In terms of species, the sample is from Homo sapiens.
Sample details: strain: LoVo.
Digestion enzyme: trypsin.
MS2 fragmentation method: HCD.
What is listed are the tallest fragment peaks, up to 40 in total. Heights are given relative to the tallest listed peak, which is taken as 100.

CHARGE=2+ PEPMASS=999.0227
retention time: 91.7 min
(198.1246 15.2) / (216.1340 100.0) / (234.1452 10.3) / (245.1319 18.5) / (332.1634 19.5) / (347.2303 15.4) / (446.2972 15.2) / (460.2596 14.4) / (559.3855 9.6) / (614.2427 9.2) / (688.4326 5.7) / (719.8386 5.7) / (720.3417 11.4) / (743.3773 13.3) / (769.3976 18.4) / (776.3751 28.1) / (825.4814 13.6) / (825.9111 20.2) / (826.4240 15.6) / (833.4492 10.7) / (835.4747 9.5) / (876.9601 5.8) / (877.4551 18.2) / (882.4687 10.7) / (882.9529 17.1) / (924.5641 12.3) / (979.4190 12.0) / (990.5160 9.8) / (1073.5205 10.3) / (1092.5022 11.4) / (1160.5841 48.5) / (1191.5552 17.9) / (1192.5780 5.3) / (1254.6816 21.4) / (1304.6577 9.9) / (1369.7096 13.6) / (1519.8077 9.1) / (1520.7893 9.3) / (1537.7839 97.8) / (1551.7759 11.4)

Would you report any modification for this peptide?
No reportable modification.

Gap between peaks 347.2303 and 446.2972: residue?
The step is 99.0669; valine (V) has residue mass 99.0684 and matches it.

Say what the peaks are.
{"y(2)+ +SK": 234.1452, "y(3)+ +L": 347.2303, "y(4)+ +V": 446.2972, "y(5)+ +L": 559.3855, "y(6)+ +E": 688.4326, "y(7)+ +H": 825.4814, "y(8)+ +V": 924.5641, "y(11)+ +SQD": 1254.6816, "y(12)+ +D": 1369.7096, "y(14)+ +PA": 1537.7839, "y(14)++": 769.3976, "y(15)++ +K": 833.4492, "y(16)++ +S": 876.9601, "b(2)+ +MI": 245.1319, "b(3)+ +S": 332.1634, "b(4)+ +K": 460.2596, "b(7)+ +PAD": 743.3773, "b(13)++": 719.8386, "b(14)+ +L": 1551.7759, "b(14)++": 776.3751, "b(15)++ +V": 825.9111, "b(16)++ +L": 882.4687, "y(2)-H2O+": 216.1340, "y(14)-NH3+": 1520.7893, "precursor-NH3++": 990.5160, "int PADSQD": 614.2427}

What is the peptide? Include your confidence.
MISKPADSQDVHELVLSK, high

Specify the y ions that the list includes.
y2, y3, y4, y5, y6, y7, y8, y11, y12, y14, y15 and y16.

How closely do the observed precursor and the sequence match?
Since the calculated m/z is 999.0222, the error works out to +0.5 ppm.

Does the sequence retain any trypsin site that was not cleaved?
Count: 0.